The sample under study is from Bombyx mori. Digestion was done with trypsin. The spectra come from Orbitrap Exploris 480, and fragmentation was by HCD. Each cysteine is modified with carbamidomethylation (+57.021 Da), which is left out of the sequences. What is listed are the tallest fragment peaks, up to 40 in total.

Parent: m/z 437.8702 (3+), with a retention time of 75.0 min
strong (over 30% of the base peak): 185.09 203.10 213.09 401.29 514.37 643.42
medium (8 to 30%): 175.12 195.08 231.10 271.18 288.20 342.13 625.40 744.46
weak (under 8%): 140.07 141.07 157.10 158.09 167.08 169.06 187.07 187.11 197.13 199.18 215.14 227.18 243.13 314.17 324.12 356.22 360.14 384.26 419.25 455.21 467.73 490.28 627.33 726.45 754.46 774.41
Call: YDVCFHMLAR (confidence 0.80) or YDVCFHMALR (confidence 0.10)
Fragment matches for the leading candidate: y1 175.12; y4 490.28; y7(2+) 467.73; y6 774.41; y5(2+) 314.17; y1-NH3 158.09